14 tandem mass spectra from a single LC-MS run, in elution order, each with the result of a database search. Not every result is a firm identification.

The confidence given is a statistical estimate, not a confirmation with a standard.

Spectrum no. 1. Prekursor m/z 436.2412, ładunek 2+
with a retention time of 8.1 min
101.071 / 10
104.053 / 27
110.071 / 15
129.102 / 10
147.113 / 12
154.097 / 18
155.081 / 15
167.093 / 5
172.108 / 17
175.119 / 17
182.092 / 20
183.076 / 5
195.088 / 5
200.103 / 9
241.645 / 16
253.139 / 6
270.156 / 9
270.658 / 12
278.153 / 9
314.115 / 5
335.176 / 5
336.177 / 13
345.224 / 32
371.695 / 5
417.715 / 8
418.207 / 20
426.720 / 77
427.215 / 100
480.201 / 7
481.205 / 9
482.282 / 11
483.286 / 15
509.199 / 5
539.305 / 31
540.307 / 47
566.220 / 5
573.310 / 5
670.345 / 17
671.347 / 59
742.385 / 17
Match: VAQLNNGR
ID confidence: 0.90
Other contenders: n/a
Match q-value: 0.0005 | Taxon: Akkermansia muciniphila
Annotation: immonium Q = 101.071, y1 = 175.119, y5 = 573.310
Probable second peptide in the scan: QAMGHGLR [z=2] - b2 = 200.103, y3 = 345.224, y4 = 482.282, y5 = 539.305, y6 = 670.345

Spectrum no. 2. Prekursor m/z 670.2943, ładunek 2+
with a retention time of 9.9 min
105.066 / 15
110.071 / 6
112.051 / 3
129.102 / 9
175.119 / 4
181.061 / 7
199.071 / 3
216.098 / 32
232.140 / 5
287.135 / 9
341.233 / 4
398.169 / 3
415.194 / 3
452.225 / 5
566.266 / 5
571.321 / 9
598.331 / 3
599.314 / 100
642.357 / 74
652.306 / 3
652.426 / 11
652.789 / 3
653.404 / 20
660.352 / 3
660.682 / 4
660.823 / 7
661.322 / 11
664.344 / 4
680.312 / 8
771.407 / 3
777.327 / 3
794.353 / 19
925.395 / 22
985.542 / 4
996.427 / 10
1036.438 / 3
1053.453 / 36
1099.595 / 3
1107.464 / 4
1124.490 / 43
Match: SQAGAMNNNGYGR
ID confidence: 0.99
Other contenders: n/a
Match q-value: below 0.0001 | Taxon: Akkermansia muciniphila
Annotation: y1 = 175.119, b2-NH3 = 199.071, b2 = 216.098, y2 = 232.140, b3 = 287.135, b5-NH3 = 398.169, b5 = 415.194, y4 = 452.225, y5 = 566.266, y6 = 680.312, y7-NH3 = 777.327, y7 = 794.353, y8 = 925.395, y9 = 996.427, y10 = 1053.453, y11-NH3 = 1107.464, y11 = 1124.490

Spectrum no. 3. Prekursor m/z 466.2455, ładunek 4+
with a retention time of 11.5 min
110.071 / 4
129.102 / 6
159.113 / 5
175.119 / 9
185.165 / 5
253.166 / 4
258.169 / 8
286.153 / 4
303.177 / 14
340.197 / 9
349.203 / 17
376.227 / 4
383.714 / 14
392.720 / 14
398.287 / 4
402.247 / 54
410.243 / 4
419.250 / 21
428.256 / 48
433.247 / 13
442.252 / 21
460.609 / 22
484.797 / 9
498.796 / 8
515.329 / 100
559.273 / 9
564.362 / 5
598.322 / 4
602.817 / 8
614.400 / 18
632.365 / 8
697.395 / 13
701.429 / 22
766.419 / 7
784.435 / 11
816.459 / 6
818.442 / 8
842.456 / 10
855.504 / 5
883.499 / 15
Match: KTAEEVPQHPPVKMDR
ID confidence: 0.90
Other contenders: n/a
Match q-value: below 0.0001 | Taxon: Akkermansia muciniphila
Annotation: immonium H = 110.071, y1 = 175.119, b5 = 559.273, y10²⁺ = 602.817, y7 = 842.456
Probable second peptide in the scan: LRKPSDSVIVQR [z=3] - y2 = 303.177, b3 = 398.287, y3 = 402.247, y4 = 515.329, y5 = 614.400, b6 = 697.395, y6 = 701.429, b7 = 784.435, y7 = 816.459, b8 = 883.499

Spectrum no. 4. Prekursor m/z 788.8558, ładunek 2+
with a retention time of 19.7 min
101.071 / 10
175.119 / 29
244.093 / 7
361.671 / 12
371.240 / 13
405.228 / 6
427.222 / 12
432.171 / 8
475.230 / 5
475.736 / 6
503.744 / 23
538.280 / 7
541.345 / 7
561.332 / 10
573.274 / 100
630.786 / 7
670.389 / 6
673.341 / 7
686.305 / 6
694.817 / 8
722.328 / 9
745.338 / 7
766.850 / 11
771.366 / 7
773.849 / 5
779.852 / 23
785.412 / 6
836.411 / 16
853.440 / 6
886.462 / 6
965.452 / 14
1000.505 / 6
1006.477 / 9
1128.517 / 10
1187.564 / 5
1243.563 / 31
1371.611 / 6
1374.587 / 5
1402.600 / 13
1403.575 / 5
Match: STQDYEYERVMR
ID confidence: 0.99
Other contenders: n/a
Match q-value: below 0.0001 | Taxon: Akkermansia muciniphila
Annotation: immonium Q = 101.071, y1 = 175.119, internal-QD = 244.093, y3 = 405.228, y6²⁺ = 427.222, b4 = 432.171, y4 = 561.332, y8²⁺ = 573.274, y9²⁺ = 630.786, y5-NH3 = 673.341, y10-NH3²⁺ = 686.305, y10²⁺ = 694.817, y11²⁺ = 745.338, parent-H2O²⁺ = 779.852, y6-NH3 = 836.411, y6 = 853.440, y7-NH3 = 965.452, y8-NH3 = 1128.517, y10-NH3 = 1371.611, b11 = 1402.600
Probable second peptide in the scan: GRHAGQDLNGIGGENTDEGLPVR [z=3] - y3 = 371.240, y5 = 541.345, y6 = 670.389, b7 = 722.328, y7 = 785.412, y8 = 886.462, y9 = 1000.505, b10 = 1006.477

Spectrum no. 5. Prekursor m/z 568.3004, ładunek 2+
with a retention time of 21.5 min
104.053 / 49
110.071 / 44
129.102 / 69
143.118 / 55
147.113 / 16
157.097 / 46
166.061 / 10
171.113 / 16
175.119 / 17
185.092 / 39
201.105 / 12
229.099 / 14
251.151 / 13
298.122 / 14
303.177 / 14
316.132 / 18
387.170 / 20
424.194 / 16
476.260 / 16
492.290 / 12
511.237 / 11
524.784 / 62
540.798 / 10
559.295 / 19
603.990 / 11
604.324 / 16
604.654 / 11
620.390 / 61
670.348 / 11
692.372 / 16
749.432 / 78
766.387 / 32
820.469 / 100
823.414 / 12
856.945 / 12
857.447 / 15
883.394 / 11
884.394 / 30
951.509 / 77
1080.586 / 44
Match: SPMAEGLFRK
ID confidence: 0.99
Other contenders: n/a
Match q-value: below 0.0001 | Taxon: Akkermansia muciniphila
Annotation: immonium M = 104.053, y1-H2O = 129.102, internal-GL-CO = 143.118, y1 = 147.113, a2 = 157.097, internal-GL = 171.113, b2 = 185.092, internal-PM-CO = 201.105, internal-PM = 229.099, b3-H2O = 298.122, b3 = 316.132, b4 = 387.170, y8²⁺ = 476.260, y9²⁺ = 524.784, parent-H2O²⁺ = 559.295, y5 = 620.390, y6 = 749.432, y7 = 820.469, y8 = 951.509

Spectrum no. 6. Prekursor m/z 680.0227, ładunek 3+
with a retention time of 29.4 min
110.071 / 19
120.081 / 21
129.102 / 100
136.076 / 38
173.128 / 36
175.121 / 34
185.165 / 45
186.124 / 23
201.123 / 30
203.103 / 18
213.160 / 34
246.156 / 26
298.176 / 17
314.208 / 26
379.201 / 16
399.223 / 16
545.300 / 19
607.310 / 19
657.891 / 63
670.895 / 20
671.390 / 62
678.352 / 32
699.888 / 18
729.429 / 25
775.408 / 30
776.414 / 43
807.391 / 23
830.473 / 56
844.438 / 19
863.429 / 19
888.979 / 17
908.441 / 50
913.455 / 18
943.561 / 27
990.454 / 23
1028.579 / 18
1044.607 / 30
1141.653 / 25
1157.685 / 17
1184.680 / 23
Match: LVTPNKNYSITEAVETMK
ID confidence: 0.90
Other contenders: n/a
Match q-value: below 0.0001 | Taxon: Akkermansia muciniphila
Annotation: y1-H2O = 129.102, immonium Y = 136.076, a2 = 185.165, b2 = 213.160, internal-VTP = 298.176, b3 = 314.208, y3 = 379.201, y5 = 607.310, y6 = 678.352, y7 = 807.391, y8 = 908.441, y16²⁺ = 913.455
Probable second peptide in the scan: TTLTLTAIAQAQK [z=2] - b2 = 203.103, y7 = 729.429, y8 = 830.473, y9 = 943.561, y10 = 1044.607, y11 = 1157.685

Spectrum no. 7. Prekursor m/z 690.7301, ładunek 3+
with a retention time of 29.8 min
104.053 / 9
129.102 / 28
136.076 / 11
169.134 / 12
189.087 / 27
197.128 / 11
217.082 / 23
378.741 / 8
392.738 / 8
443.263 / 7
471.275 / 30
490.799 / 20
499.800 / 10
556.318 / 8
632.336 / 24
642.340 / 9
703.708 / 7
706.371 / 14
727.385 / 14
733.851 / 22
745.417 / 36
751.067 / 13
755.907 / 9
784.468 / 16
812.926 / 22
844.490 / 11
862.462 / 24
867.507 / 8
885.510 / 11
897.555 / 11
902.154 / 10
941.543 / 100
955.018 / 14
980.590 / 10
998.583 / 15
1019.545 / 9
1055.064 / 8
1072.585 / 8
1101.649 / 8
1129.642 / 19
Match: RKIDSALLTMPVIGNVQSK
ID confidence: 0.90
Other contenders: n/a
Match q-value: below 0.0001 | Taxon: Akkermansia muciniphila
Annotation: immonium M = 104.053, y1-H2O = 129.102, internal-PV-CO = 169.134, internal-PV = 197.128, b7²⁺ = 392.738, y4-H2O = 443.263, y9²⁺ = 471.275, b9-H2O²⁺ = 490.799, b9²⁺ = 499.800, b10-H2O²⁺ = 556.318, y6 = 632.336, y7 = 745.417, b7 = 784.468, y8 = 844.490, b8 = 897.555, y9 = 941.543, b9-H2O = 980.590, y10 = 1072.585, a10 = 1101.649, b10 = 1129.642

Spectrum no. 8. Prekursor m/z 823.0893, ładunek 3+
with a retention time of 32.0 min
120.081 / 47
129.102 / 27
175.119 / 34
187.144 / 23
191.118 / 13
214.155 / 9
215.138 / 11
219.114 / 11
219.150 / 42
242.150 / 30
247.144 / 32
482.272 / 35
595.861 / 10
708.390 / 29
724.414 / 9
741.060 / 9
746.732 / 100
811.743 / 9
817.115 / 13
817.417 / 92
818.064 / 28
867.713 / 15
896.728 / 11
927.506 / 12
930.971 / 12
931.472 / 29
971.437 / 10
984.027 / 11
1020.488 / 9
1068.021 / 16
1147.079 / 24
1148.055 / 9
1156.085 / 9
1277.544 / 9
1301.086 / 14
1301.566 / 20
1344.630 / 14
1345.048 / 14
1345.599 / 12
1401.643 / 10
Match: NDDRLYNEQEFVKIMQLRR
ID confidence: 0.90
Other contenders: n/a
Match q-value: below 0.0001 | Taxon: Akkermansia muciniphila
Annotation: immonium F = 120.081, y1 = 175.119, y9²⁺ = 595.861, y16³⁺ = 708.390, y11²⁺ = 724.414, y17³⁺ = 746.732, parent-NH3³⁺ = 817.417, y14²⁺ = 927.506, y15²⁺ = 984.027, b18²⁺ = 1147.079, b10 = 1277.544

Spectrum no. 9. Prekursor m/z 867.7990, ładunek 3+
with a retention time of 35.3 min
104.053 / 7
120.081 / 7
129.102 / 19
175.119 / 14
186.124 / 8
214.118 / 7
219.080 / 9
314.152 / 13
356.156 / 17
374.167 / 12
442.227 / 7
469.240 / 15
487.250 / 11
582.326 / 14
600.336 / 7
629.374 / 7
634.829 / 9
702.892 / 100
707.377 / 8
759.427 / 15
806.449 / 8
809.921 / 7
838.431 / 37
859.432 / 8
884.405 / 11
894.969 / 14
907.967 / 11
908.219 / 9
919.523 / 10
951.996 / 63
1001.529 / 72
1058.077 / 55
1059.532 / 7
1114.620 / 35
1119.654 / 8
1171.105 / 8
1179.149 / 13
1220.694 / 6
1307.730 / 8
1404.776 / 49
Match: SGTGALLVNLGTVTREQGAAMQTAVR
ID confidence: 0.90
Other contenders: n/a
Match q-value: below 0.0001 | Taxon: Akkermansia muciniphila
Annotation: immonium M = 104.053, y1 = 175.119, internal-VN-CO = 186.124, internal-VN = 214.118, b5-H2O = 356.156, b5 = 374.167, b6-H2O = 469.240, b6 = 487.250, b7-H2O = 582.326, b7 = 600.336, y15²⁺ = 809.921, y16²⁺ = 838.431, y17²⁺ = 894.969, y18²⁺ = 951.996, y19²⁺ = 1001.529, y20²⁺ = 1058.077, y21²⁺ = 1114.620
Probable second peptide in the scan: MSIPSTSLLVDSMVKK [z=2] - b2 = 219.080, y6 = 707.377, y7 = 806.449, y8 = 919.523, y11 = 1220.694, y12 = 1307.730, y13 = 1404.776

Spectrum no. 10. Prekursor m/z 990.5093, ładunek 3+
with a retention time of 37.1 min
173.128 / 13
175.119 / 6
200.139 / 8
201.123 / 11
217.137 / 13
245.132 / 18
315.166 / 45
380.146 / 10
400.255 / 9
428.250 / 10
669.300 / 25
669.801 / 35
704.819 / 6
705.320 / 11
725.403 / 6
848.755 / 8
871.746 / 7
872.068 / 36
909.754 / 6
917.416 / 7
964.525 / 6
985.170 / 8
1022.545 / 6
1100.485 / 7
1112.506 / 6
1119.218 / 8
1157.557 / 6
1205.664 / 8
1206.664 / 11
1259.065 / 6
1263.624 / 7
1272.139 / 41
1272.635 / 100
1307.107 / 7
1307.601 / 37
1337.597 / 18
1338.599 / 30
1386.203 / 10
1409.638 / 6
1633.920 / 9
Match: SLNIPVARPINTDGLAPEGHTFESMFR
ID confidence: 0.90
Other contenders: n/a
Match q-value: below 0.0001 | Taxon: Akkermansia muciniphila
Annotation: a2 = 173.128, y1 = 175.119, b2 = 201.123, b3 = 315.166, a4 = 400.255, b4 = 428.250, y5 = 669.300, y12²⁺ = 704.819, y7 = 917.416, y11 = 1337.597

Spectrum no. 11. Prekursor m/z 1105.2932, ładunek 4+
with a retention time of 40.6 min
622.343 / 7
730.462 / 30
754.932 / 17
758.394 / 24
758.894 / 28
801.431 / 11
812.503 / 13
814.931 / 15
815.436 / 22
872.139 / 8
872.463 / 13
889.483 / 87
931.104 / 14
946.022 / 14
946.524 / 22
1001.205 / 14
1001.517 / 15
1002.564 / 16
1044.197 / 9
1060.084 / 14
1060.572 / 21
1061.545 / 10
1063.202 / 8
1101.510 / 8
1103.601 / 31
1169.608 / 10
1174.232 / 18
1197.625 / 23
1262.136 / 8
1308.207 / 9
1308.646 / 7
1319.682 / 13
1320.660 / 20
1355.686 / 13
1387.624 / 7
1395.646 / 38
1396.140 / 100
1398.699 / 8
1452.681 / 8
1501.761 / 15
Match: SEPSRFKIDLLNDIPEDEEISLYRNGDFTDLCAGPHVGR
ID confidence: 0.60
Other contenders: n/a
Annotation: y6 = 622.343, b13²⁺ = 758.394, b13²⁺ iso1 = 758.894, b14²⁺ = 814.931, b14²⁺ iso1 = 815.436, b22-H2O²⁺ = 1262.136, y25²⁺ = 1395.646, y25²⁺ iso1 = 1396.140

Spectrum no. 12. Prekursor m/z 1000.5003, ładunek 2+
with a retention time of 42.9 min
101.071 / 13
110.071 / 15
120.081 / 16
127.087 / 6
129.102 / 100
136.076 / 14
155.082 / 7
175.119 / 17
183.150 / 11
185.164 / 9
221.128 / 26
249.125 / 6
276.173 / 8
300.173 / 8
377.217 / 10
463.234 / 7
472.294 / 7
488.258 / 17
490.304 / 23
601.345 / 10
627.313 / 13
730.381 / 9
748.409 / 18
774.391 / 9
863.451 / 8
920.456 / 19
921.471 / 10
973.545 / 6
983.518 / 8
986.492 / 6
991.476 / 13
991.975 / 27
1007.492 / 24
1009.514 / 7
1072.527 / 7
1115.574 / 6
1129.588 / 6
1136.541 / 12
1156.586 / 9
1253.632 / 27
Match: IWYLGNPPGIDSPGNPFR
ID confidence: 0.90
Other contenders: n/a
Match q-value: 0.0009 | Taxon: Akkermansia muciniphila
Annotation: immonium F = 120.081, immonium Y = 136.076, y1 = 175.119, b2 = 300.173, b3 = 463.234, y12²⁺ = 627.313, y7 = 774.391, y11 = 1156.586, y12 = 1253.632

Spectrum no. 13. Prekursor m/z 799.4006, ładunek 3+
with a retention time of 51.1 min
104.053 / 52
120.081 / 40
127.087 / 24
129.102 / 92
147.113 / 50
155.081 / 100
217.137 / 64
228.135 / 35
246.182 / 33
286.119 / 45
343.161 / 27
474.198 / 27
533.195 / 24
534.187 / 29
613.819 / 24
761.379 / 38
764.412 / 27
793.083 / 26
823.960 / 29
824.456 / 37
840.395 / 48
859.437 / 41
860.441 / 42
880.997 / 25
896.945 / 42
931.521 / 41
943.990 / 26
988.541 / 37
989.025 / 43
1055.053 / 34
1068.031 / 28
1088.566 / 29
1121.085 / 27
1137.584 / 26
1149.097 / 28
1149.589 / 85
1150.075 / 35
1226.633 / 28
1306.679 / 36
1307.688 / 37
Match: AGADMILTYYAPQAAEWLQQR
ID confidence: 0.60
Other contenders: NFMIQSRNGGSSWTKPEDITK, 0.10
Annotation (best match): immonium M = 104.053, y10²⁺ = 613.819, y6 = 859.437, y6 iso1 = 860.441, y10 = 1226.633

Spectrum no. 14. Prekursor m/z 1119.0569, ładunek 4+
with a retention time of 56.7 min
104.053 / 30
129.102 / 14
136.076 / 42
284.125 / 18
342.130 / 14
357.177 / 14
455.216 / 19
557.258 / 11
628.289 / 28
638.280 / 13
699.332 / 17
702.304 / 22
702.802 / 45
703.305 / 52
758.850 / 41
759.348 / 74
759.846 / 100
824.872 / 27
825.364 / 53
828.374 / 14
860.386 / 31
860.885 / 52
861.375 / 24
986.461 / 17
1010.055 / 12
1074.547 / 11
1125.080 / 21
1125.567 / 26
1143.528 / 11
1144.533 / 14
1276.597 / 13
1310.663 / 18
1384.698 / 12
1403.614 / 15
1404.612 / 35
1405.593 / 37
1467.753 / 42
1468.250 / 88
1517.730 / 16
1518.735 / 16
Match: FGEYGGVYLPDELVPAFEEITEAYQTIAHSAQFINELRR
ID confidence: 0.60
Other contenders: n/a
Annotation: immonium Y = 136.076, b9 = 986.461, y25²⁺ = 1467.753, y25²⁺ iso1 = 1468.250

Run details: The biological source of the sample is Akkermansia muciniphila ATCC BAA-835. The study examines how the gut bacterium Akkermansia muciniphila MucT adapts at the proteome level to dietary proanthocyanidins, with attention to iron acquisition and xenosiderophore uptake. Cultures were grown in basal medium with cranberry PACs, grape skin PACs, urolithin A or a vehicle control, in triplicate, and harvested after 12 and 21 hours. Sample details: strain: MucT (ATCC BAA-835); material: cells; medium: basal medium; treatment: vehicle control; time: 12 h. Digestion protease: trypsin. MS instrument: Orbitrap Exploris 480 | fragmentation: HCD.